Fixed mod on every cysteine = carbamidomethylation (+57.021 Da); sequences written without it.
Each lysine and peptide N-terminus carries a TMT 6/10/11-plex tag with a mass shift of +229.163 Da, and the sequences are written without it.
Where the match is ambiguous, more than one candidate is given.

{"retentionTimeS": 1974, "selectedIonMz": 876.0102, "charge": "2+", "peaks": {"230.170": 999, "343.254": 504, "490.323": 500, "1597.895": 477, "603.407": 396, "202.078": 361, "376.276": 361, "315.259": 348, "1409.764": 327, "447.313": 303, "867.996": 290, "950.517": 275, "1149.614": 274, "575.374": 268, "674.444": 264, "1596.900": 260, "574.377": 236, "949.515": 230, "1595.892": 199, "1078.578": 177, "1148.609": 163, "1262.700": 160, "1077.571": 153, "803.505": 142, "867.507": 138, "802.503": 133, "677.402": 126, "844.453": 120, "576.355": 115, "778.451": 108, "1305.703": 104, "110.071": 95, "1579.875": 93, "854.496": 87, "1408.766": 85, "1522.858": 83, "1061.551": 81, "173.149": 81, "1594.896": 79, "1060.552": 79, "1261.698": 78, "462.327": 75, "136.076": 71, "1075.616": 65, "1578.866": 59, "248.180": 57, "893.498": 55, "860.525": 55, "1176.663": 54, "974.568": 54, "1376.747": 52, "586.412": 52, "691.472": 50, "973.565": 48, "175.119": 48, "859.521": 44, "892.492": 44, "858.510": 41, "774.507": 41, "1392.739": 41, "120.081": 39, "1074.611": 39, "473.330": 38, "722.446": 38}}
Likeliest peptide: IFIAQGNTTEAK (99%)
Mods: only the fixed ones
Calculated mass: 1750.0031 Da
Protein: Ancillary SecYEG translocon subunit/Cell division coordinator CpoB TPR domain-containing protein (EG352_05770, A0AAD0YVA3)
Neutral mass: 1750.006 Da
Specificity: one end was not made by the enzyme
Assigned peaks:
230.170: intact tag
343.254: b1
490.323: b2
603.407: b3
376.276: y1
315.259: a1
447.313: y2
950.517: y7 isotope
674.444: b4
949.515: y7
1078.578: y8 isotope
1148.609: y9
1077.571: y8
802.503: b5
677.402: y4
576.355: y3
778.451: y5
1408.766: y11
1061.551: y8-NH3 isotope
1060.552: y8-NH3
1261.698: y10
462.327: a2
974.568: b7 isotope
973.565: b7
859.521: b6
892.492: y6
774.507: a5
120.081: immonium F
1074.611: b8

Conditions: Sample source (organism): Chryseobacterium sp. P567. Conditions of this sample: strain: WX1; material: cells; time: 24 h; medium: doxycycline degradation medium. Enzyme: trypsin. The peptide ions were fragmented by HCD; the mass spectrometer was Orbitrap Exploris 480.